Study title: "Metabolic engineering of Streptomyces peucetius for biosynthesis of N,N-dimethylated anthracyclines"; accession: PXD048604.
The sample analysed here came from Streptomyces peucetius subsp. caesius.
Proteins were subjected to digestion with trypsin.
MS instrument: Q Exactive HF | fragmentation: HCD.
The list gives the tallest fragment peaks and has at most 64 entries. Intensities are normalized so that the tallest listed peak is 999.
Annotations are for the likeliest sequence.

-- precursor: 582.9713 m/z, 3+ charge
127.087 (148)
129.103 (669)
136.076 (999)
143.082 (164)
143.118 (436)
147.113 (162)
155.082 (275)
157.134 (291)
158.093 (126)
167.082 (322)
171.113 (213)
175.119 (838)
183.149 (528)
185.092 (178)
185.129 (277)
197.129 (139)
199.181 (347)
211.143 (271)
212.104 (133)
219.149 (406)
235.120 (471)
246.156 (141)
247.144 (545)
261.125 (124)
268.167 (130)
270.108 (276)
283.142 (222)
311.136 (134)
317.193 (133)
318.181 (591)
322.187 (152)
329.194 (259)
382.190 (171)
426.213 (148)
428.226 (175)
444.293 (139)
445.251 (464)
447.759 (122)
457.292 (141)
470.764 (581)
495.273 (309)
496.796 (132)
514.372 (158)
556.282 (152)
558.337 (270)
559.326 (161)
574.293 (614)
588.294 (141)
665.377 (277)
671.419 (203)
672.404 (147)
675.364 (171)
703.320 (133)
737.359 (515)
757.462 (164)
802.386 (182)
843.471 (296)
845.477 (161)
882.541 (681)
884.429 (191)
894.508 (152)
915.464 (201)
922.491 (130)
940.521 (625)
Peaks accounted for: 175.119 = y(1) | 246.156 = y(2) | 317.193 = y(3) | 445.251 = y(4) | 574.293 = y(5) | 737.359 = y(6) | 884.429 = y(7) | 171.113 = b(2) | 268.167 = b(3) | 665.377 = b(6) | 158.093 = y(1)-NH3 | 428.226 = y(4)-NH3 | 556.282 = y(5)-H2O | 845.477 = b(8)-H2O | 143.118 = a(2) | 382.190 = internal PHF | 495.273 = internal PHFL | 136.076 = Y immonium
Top hit: AVPHFLPTFYEQAAR
Confidence in the match: 99%
Molecular formula: C83H119N21O21
Calculated monoisotopic mass: 1745.8889 Da
Mass error: +1.8 ppm
Matched intensity: 33%
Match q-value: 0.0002
Residues whose order the peaks leave open: A1-V2, H4-L6, P7-T8